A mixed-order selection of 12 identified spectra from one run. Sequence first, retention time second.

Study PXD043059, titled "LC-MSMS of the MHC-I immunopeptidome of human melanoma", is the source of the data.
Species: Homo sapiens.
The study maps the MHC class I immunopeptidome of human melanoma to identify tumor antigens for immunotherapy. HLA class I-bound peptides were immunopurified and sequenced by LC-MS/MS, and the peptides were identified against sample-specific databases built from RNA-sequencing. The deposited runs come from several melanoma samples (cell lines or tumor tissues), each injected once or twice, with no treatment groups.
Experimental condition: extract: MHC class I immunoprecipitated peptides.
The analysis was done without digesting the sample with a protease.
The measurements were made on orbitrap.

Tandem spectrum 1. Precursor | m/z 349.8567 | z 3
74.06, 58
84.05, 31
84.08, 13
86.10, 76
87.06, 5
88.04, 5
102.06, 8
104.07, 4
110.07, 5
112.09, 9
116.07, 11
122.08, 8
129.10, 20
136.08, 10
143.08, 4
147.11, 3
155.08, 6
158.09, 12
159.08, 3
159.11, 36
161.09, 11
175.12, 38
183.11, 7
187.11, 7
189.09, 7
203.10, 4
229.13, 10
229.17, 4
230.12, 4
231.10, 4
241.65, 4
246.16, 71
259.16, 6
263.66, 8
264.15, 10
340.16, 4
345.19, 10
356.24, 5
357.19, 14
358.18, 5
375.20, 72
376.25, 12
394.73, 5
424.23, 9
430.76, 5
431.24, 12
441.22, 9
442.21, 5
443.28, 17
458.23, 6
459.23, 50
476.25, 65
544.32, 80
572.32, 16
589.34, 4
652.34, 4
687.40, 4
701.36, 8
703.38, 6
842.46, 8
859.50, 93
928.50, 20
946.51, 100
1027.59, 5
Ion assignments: y1 (175.12), y2 (246.16), y3 (375.20), y4 (476.25), y6 (703.38), y8 (946.51), b2 (189.09), b3 (345.19), b4 (459.23), b4(2+) (230.12), b5 (572.32), y1-17 (158.09), y2-17 (229.13), y3-18 (357.19), y4-18 (458.23), y8-18 (928.50), b4-18 (441.22), b4-17 (442.21), a2 (161.09), a4 (431.24), a5 (544.32), internal TE-28 (203.10), internal TE (231.10), internal SRN (358.18), E-18 immonium (84.05), L/I immonium (86.10), N immonium (87.06), E immonium (102.06), R-17 immonium (112.09)
Possible identities:
1. TSRNITEAR - confident, 99%
Recorded at 17.2 min

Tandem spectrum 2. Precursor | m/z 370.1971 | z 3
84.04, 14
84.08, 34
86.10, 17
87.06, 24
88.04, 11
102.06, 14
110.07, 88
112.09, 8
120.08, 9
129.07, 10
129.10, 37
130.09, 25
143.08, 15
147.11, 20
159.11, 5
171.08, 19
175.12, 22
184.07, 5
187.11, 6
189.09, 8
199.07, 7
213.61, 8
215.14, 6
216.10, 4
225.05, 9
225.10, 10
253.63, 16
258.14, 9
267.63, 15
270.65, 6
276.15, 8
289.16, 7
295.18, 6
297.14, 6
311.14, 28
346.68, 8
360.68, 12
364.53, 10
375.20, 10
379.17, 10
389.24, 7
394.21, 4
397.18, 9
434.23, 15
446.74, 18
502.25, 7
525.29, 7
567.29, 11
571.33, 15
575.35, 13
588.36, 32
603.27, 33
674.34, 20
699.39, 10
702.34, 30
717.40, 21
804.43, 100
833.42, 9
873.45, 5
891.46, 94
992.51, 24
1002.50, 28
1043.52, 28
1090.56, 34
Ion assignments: y1 (147.11), y2 (276.15), y3 (389.24), y5 (575.35), b2 (225.10), b4 (397.18), b5(2+) (267.63), b6(2+) (311.14), b7(2+) (360.68), b8 (833.42), y1-18 (129.10), y1-17 (130.09), y2-18 (258.14), y8-17(2+) (434.23), b4-18 (379.17), b6-18 (603.27), b7-18 (702.34), precursor-17(3+) (364.53), E-18 immonium (84.04), K-17 immonium (84.08), L/I immonium (86.10), E immonium (102.06), H immonium (110.07)
Possible identities:
1. HSATHSVIEK - confident, 99%
Recorded at 15.3 min

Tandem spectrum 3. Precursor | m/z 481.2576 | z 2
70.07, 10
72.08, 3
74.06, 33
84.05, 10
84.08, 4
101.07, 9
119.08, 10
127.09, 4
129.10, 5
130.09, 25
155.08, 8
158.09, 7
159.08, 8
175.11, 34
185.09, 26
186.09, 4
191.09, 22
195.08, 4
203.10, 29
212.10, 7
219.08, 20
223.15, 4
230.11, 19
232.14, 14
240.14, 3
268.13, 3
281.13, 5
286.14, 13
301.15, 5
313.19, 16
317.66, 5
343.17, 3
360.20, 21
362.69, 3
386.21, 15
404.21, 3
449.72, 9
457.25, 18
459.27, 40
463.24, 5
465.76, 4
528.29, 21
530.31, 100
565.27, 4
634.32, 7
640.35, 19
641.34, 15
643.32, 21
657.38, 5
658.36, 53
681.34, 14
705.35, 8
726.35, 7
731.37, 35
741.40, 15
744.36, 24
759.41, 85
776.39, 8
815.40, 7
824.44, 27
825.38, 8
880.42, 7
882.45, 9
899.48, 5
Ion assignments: y2 (232.14), y3 (360.20), y4 (459.27), y5 (530.31), y6 (658.36), y7 (759.41), b2 (203.10), y1-17 (158.09), y3-17 (343.17), y6-17 (641.34), y7-18 (741.40), b2-18 (185.09), b3-18 (286.14), a1 (74.06), a2 (175.11), internal QG (186.09), internal TQ-18 (212.10), internal TQ (230.11), internal TQA (301.15), V immonium (72.08), Q-17 immonium (84.05), Q immonium (101.07)
Possible identities:
1. TTTQAVQGR - confident, 99%
Recorded at 16.8 min

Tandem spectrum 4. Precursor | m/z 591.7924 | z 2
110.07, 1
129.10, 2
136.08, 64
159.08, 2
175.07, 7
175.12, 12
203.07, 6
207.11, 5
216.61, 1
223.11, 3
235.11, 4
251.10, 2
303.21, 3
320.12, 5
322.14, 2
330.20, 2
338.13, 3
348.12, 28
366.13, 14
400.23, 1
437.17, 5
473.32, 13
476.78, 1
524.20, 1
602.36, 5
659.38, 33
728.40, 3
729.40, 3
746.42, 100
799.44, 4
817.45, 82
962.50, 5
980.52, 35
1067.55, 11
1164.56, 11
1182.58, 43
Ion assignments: y1 (175.12), y2 (303.21), y4 (473.32), y5 (602.36), y6 (659.38), y6(2+) (330.20), y7 (746.42), y8 (817.45), y9 (980.52), y10 (1067.55), b2 (203.07), b3 (366.13), b4 (437.17), b5 (524.20), y7-18 (728.40), y7-17 (729.40), y8-18 (799.44), y8-18(2+) (400.23), y9-18 (962.50), b3-18 (348.12), a2 (175.07), a3 (338.13), precursor (1182.58), internal AS (159.08), internal YA-28 (207.11), internal SY-28 (223.11), internal YA (235.11), internal SY (251.10), internal SYA (322.14), Y immonium (136.08)
Possible identities:
1. DSYASGEGLKR - confident, 99%
Recorded at 28.2 min

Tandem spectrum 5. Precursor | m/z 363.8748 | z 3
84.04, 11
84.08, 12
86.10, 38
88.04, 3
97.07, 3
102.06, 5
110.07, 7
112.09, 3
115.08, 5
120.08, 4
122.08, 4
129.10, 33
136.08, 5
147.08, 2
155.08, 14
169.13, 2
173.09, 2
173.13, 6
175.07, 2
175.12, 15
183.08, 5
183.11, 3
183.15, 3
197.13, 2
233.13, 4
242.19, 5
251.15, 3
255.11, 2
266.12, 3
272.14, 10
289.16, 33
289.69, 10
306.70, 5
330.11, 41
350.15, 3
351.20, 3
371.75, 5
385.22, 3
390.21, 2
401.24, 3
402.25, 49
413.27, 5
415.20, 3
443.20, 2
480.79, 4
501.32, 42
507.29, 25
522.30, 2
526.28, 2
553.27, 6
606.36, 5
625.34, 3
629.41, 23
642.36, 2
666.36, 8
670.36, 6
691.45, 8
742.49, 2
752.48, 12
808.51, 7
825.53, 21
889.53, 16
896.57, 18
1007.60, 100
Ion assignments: y1 (175.12), y2 (289.16), y3 (402.25), y4 (501.32), y5 (629.41), y6 (742.49), y6(2+) (371.75), y7 (889.53), y8(2+) (480.79), y2-17 (272.14), y3-17 (385.22), y5-17(2+) (306.70), y7-64 (825.53), y8-64 (896.57), b2-18 (183.08), b3-18 (330.11), b4-18 (443.20), b6-18 (670.36), a1 (102.06), a2 (173.09), internal LK (242.19), K-17 immonium (84.08), L/I immonium (86.10), R-17 immonium (112.09)
Possible identities:
1. EAM[Oxidation]LKVINR - confident, 99%
Recorded at 37.1 min

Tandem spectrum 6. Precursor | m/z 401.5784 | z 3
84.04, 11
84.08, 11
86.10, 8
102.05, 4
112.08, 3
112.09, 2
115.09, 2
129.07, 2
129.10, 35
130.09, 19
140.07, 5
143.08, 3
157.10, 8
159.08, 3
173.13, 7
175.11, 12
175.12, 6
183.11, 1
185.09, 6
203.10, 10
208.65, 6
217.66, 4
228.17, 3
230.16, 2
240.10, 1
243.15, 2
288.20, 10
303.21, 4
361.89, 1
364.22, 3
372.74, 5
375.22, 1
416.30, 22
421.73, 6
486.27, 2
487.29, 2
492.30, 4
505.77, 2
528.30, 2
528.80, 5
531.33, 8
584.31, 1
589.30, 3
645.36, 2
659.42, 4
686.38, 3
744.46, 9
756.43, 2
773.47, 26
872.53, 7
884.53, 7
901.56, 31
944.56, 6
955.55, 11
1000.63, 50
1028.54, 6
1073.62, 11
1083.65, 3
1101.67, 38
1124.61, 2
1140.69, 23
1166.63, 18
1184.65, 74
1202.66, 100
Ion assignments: y2 (303.21), y3 (416.30), y3(2+) (208.65), y4 (531.33), y5 (659.42), y6 (773.47), y7 (901.56), y8 (1000.63), y9 (1101.67), b2 (203.10), y1-18 (129.10), y1-17 (130.09), y6-17 (756.43), y7-17 (884.53), y8-17(2+) (492.30), y9-18 (1083.65), b2-18 (185.09), a2 (175.11), internal KNKD (486.27), K-17 immonium (84.08), L/I immonium (86.10), R-17 immonium (112.09)
Possible identities:
1. TTVKNKDIRK - confident, 99%
Recorded at 11.3 min

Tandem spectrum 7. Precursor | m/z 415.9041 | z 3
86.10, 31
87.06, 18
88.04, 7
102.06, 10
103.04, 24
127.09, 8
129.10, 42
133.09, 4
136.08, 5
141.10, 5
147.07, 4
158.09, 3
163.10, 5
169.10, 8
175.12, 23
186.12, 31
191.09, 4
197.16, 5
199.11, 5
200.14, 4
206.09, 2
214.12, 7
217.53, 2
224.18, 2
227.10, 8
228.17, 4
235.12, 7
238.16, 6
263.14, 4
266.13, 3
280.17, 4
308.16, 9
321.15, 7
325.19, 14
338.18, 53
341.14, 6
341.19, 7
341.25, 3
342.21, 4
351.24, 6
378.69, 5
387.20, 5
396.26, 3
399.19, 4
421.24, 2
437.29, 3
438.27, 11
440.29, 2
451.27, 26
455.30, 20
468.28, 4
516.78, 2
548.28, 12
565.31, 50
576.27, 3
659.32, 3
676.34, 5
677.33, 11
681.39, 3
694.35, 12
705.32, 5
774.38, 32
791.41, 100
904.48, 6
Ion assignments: y1 (175.12), y2 (338.18), y3 (451.27), y4 (565.31), y5 (694.35), y6 (791.41), b2 (214.12), b3 (342.21), b4 (455.30), b6 (681.39), y1-17 (158.09), y2-17 (321.15), y4-17 (548.28), y5-18 (676.34), y5-17 (677.33), y6-17 (774.38), y6-18(2+) (387.20), b3-17 (325.19), b3-17(2+) (163.10), b4-18 (437.29), b4-17 (438.27), a1 (87.06), a2 (186.12), internal PE-28 (199.11), internal PE (227.10), internal VK (228.17), internal VKI (341.25), internal KIPE (468.28), L/I immonium (86.10), E immonium (102.06), Y immonium (136.08)
Possible identities:
1. NVKIPENIYR - confident, 99%
Recorded at 51.9 min

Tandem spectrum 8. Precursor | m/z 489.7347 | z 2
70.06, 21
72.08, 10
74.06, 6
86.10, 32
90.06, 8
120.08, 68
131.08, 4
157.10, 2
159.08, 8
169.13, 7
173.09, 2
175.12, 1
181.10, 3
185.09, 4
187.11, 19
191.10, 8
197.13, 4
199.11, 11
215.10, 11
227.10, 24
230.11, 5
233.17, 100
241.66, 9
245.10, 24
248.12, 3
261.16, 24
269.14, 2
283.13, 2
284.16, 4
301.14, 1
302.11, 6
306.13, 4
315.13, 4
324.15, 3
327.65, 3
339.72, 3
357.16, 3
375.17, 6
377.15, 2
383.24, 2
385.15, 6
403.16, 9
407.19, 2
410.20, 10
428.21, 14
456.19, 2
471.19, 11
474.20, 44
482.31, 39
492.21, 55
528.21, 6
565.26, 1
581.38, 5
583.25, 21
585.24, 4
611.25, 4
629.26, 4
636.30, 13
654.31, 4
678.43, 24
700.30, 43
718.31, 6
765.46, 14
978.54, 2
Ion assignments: y1 (90.06), y2 (191.10), y3 (248.12), y5 (492.21), y7 (718.31), b2 (261.16), y2-18 (173.09), y3-18 (230.11), y4-18 (377.15), y5-64 (428.21), y5-18 (474.20), y7-64 (654.31), y7-18 (700.30), a2 (233.17), internal GT-28 (131.08), internal GT (159.08), internal PE-28 (199.11), internal PE (227.10), internal PM[Oxidation] (245.10), internal PM[Oxidation]G (302.11), internal PEP (324.15), internal PM[Oxidation]GT (403.16), internal PEPM[Oxidation] (471.19), internal PEPM[Oxidation]G (528.21), internal PEPM[Oxidation]GT (629.26), P immonium (70.06), T immonium (74.06), L/I immonium (86.10), F immonium (120.08)
Possible identities:
1. FLPEPM[Oxidation]GTA - confident, 99%
Recorded at 58.0 min

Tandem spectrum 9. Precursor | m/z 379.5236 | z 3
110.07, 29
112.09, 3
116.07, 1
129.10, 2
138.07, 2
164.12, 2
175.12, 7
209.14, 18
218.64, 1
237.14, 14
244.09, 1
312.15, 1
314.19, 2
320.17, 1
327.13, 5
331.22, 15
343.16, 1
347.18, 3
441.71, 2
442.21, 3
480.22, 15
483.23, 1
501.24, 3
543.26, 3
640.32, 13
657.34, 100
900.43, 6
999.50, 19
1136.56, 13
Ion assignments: y1 (175.12), y2 (331.22), y5 (657.34), y7 (900.43), y8 (999.50), b2 (237.14), b4 (480.22), y2-17 (314.19), y4-17 (543.26), y5-17 (640.32), y5-18(2+) (320.17), y7-18(2+) (441.71), y7-17(2+) (442.21), b3-18 (347.18), a2 (209.14), precursor (1136.56), internal QD (244.09), internal DPN (327.13), internal VQD (343.16), internal PNDR (483.23), H immonium (110.07), R-17 immonium (112.09)
Possible identities:
1. HVQDPNDRR - confident, 99%
Recorded at 11.2 min

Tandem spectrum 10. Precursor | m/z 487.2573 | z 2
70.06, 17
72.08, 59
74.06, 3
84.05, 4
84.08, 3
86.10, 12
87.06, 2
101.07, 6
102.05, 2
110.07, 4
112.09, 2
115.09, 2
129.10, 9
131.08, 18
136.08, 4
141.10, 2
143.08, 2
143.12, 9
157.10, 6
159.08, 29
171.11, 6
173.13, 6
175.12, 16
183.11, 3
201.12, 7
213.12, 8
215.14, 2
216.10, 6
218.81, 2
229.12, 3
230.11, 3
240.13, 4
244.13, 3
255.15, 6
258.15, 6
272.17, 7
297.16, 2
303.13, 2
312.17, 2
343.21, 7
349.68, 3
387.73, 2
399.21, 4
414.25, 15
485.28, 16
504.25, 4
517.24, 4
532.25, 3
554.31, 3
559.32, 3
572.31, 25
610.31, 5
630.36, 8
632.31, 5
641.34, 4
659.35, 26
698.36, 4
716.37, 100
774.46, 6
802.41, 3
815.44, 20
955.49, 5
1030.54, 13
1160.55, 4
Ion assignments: y1 (175.12), y2 (272.17), y3 (343.21), y4 (414.25), y5 (485.28), y6 (572.31), y7 (659.35), y8 (716.37), y9 (815.44), b2 (159.08), b3 (258.15), y2-17 (255.15), y6-18 (554.31), y7-18 (641.34), y8-18 (698.36), y8-18(2+) (349.68), y9-18(2+) (399.21), b3-18 (240.13), b4-18 (297.16), a2 (131.08), internal AA-28 (115.09), internal VG-28 (129.10), internal AA (143.08), internal AV-28 (143.12), internal VG (157.10), internal AV (171.11), internal SAA (230.11), internal VGS (244.13), internal GSSA (303.13), P immonium (70.06), V immonium (72.08), R-17 immonium (112.09)
Possible identities:
1. SAVGSSAAAPR - confident, 99%
Recorded at 23.2 min

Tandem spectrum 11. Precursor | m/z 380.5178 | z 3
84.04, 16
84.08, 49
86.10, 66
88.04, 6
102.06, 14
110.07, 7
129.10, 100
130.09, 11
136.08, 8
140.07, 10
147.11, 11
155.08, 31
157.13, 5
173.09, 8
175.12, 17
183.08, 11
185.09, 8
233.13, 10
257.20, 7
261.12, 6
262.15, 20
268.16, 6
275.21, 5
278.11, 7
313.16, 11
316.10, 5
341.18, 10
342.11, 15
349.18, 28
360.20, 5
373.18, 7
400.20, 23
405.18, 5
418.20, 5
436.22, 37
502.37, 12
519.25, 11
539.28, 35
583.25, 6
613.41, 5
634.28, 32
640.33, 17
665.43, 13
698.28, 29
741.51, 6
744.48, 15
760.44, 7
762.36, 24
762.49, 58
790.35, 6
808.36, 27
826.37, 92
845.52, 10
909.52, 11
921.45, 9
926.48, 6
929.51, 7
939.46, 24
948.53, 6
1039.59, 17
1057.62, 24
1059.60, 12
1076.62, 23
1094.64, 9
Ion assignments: y1 (175.12), y2 (262.15), y3 (349.18), y4 (436.22), y5 (583.25), y6 (698.28), y7 (826.37), y8 (939.46), y4-18 (418.20), y6-64 (634.28), y7-18 (808.36), y7-17(2+) (405.18), y8-18 (921.45), b2-18 (183.08), b5-18 (539.28), b6-64 (640.33), a1 (102.06), a2 (173.09), K-17 immonium (84.08), L/I immonium (86.10), D immonium (88.04)
Possible identities:
1. EAIKDM[Oxidation]SSSR - confident, 99%
Recorded at 14.7 min

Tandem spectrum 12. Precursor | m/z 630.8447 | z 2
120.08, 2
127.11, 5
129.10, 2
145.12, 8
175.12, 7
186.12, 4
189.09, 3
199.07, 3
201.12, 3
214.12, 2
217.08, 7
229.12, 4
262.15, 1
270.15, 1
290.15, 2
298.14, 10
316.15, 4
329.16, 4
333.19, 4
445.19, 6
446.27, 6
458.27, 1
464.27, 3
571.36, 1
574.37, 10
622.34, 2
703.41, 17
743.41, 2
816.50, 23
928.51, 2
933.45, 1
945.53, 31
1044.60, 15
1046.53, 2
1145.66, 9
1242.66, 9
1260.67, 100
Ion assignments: y1 (175.12), y2 (262.15), y3 (333.19), y4 (446.27), y5 (574.37), y6 (703.41), y7 (816.50), y8 (945.53), y9 (1044.60), y10 (1145.66), b2 (217.08), b3 (316.15), b4 (445.19), b8 (928.51), y8-18(2+) (464.27), b2-18 (199.07), b3-18 (298.14), a2 (189.09), precursor-17(2+) (622.34), precursor (1260.67), internal TV (201.12), internal VE (229.12)
Possible identities:
1. DTVELEKLASR - confident, 99%
Recorded at 54.7 min